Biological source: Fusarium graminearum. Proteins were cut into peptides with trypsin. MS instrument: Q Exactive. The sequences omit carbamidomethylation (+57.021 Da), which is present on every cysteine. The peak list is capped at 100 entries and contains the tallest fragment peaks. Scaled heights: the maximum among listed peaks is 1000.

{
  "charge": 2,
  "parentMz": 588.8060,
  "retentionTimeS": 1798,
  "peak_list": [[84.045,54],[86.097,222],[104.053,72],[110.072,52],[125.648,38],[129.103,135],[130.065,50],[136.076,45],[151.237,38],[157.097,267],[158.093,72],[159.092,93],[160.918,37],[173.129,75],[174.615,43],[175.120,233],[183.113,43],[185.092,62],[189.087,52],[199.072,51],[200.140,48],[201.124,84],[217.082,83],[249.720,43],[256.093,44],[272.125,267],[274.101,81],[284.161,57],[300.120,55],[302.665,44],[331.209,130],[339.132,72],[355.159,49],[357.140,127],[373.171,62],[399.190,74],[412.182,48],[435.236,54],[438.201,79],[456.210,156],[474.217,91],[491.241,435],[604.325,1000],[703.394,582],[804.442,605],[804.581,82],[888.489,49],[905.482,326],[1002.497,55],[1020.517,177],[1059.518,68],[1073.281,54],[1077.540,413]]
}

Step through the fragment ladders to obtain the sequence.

The neutral mass calculated from the precursor m/z 588.8060 and charge 2+ is 1175.597 Da.

Series: y; read from: C-terminus; start: water plus a proton (19.018):
y1 175.120: +156.102 = R
y? 331.209: +156.089 = a gap, perhaps R, or G + V
y? 491.241: +160.032 = C(+57.02)
y? 604.325: +113.084 = L/I
y? 703.394: +99.069 = V
y? 804.442: +101.048 = T
y? 905.482: +101.040 = T
y? 1020.517: +115.035 = D
y? 1077.540: +57.023 = G
MH+ minus the last y ion: 99.06 = V

b ions read from the N-terminal end; the starting point is a proton (1.007):
b? 157.097: +156.090 = a gap, perhaps R, or G + V
b? 272.125: +115.028 = D
b? 373.171: +101.046 = T
b? 474.217: +101.046 = T
b? 1002.497: +528.280 = a gap that this step does not resolve
Between the last b ion and the whole peptide (MH+ - H2O): 156.10 = R

That gives VGDTTVLC[156.089 Da]R; these steps do not settle the rest. Each L may be isoleucine.

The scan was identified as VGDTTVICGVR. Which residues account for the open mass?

156.089 Da is GV, whose residues add up to 156.090.
Peptide mass: 1175.597 Da (calculated).

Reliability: 0.99
Peak labels: 175.120 y1; 331.209 y3; 491.241 y4; 604.325 y5; 302.665 y5²⁺; 703.394 y6; 804.442 y7; 905.482 y8; 1020.517 y9; 1077.540 y10; 157.097 b2; 272.125 b3; 373.171 b4; 474.217 b5; 1002.497 b10; 158.093 y1-NH3; 1059.518 y10-H2O; 355.159 b4-H2O; 456.210 b5-H2O; 129.103 a2; 173.129 int(TV-CO); 183.113 int(TV-H2O); 189.087 int(DT-CO); 199.072 int(DT-H2O); 201.124 int(TV); 217.082 int(DT); 86.097 immonium L/I